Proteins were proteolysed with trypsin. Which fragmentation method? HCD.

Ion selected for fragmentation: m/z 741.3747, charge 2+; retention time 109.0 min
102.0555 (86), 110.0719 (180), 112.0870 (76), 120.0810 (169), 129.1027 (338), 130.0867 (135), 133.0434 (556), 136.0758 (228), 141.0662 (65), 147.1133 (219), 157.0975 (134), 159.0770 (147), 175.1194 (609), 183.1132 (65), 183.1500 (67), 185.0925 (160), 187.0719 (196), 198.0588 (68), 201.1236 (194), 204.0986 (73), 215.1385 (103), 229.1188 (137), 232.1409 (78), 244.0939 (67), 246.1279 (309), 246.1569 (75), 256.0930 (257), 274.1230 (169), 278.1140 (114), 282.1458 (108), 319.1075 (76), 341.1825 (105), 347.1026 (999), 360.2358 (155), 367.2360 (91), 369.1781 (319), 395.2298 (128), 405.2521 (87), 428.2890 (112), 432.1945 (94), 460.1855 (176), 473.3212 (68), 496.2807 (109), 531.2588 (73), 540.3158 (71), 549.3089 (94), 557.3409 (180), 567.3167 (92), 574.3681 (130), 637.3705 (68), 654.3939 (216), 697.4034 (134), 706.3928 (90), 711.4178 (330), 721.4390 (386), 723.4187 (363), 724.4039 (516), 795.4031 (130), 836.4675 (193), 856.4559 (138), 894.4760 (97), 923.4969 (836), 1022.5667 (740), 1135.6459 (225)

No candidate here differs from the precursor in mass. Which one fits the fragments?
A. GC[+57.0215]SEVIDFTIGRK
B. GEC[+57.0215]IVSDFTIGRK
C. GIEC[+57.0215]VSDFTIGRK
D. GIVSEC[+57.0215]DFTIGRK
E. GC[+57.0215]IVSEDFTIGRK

GEC[+57.0215]IVSDFTIGRK, listed as B. Matched b and y ions per candidate: 6 for A, 12 for B, 9 for C, 6 for D and 6 for E.

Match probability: 99%
Identified fragments: immonium E 102.0555 | immonium R-NH3 112.0870 | immonium F 120.0810 | y1-H2O 129.1027 | y1-NH3 130.0867 | immonium C(cam) 133.0434 | y1 147.1133 | a2 159.0770 | b2 187.0719 | a3 319.1075 | b3 347.1026 | y3 360.2358 | a4 432.1945 | b4 460.1855 | y4 473.3212 | y5-NH3 557.3409 | y5 574.3681 | y6 721.4390 | y7 836.4675 | y8 923.4969 | y9 1022.5667 | y10 1135.6459